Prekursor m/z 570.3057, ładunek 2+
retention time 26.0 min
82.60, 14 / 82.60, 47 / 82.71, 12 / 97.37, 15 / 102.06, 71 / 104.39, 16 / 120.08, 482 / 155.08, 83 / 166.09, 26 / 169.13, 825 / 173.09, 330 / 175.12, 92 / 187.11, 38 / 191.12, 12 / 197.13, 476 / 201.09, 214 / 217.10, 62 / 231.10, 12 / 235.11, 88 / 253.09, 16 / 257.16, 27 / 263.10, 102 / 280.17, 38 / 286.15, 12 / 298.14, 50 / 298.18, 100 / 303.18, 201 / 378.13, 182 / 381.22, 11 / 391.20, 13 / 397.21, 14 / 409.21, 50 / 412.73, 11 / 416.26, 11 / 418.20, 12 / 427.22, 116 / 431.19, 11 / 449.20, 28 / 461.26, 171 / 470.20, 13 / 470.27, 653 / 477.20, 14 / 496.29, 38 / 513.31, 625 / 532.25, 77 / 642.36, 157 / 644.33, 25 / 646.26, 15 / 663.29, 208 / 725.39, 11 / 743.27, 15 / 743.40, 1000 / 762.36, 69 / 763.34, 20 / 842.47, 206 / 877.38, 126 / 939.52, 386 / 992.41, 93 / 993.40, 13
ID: AEPVTEPGAIR
Confidence in the match: firm, 99%
PTMs: none; Formula: C49H82N14O17; Intensity explained: 73%; Bond coverage: 7 of 10; Protein: Malonyl CoA-acyl carrier protein transacylase (Pden_1770, A1B2X3); Residues: 234-244; Organism: Paracoccus denitrificans; Neutral mass: 1138.597 Da; Residues the ladder does not order: A1-E2, G8-I10
What each peak is: 102.06 immonium E | 155.08 int PG | 169.13 int PV-CO | 173.09 a2 | 175.12 y1 | 197.13 int PV | 201.09 b2 | 231.10 int TE | 257.16 y5²⁺ | 280.17 int PVT-H2O | 298.14 b3 | 298.18 int PVT | 397.21 b4 | 412.73 y8-H2O²⁺ | 416.26 y4 | 427.22 int EPVT | 461.26 y9-H2O²⁺ | 470.27 y9²⁺ | 496.29 y5-NH3 | 513.31 y5 | 642.36 y6 | 725.39 y7-H2O | 743.40 y7 | 842.47 y8 | 939.52 y9
Apparently also in the isolation window: FDDVMNDQR, charge 2, m/z 570.24; its peaks: 263.10 b2 | 303.18 y2 | 378.13 b3 | 418.20 y3 | 477.20 b4 | 532.25 y4 | 663.29 y5 | 762.36 y6 | 877.38 y7 | 992.41 y8

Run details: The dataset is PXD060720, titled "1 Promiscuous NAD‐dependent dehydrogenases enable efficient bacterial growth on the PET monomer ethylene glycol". The sample was sourced from Paracoccus denitrificans SD1. Experimental condition: material: cells. Cleaved with trypsin. The mass spectrometer used was Orbitrap Exploris 480, with HCD as the fragmentation method.